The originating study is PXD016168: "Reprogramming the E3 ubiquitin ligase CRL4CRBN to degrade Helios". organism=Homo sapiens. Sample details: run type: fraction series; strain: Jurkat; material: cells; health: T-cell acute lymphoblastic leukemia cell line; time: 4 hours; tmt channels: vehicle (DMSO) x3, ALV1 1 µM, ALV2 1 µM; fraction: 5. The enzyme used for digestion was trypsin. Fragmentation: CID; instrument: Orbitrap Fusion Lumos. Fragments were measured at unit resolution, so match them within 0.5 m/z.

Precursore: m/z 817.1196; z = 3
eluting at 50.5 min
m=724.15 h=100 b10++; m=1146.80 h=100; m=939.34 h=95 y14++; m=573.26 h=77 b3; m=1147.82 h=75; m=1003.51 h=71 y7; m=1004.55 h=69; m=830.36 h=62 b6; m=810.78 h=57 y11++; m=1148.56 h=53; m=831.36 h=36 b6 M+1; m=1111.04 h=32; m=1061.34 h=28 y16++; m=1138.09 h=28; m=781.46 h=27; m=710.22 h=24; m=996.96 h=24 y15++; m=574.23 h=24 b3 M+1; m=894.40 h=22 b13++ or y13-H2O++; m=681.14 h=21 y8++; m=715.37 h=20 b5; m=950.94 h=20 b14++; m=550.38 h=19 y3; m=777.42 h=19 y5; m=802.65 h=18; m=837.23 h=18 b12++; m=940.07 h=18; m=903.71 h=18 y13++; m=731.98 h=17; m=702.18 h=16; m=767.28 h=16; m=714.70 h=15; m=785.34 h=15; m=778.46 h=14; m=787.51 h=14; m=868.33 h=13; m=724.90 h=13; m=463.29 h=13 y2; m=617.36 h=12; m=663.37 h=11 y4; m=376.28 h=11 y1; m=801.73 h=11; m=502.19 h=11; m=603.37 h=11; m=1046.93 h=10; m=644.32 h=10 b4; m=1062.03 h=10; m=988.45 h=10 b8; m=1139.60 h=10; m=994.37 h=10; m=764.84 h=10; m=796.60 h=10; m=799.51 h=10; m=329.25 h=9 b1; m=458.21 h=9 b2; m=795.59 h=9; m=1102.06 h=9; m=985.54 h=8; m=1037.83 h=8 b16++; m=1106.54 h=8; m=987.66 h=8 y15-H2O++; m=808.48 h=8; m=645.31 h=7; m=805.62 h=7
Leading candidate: [+229.1629]-VEDAADSATK[+229.1629]PENLSSK[+229.1629]
Assignment confidence: 0.99
Modified residues: a TMT 6/10/11-plex tag on the N-terminus, a TMT 6/10/11-plex tag on K10 and a TMT 6/10/11-plex tag on K17
Intensity explained: 52%
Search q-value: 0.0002
Species: Homo sapiens
Residues whose order the peaks leave open: S7-A8, P11-E12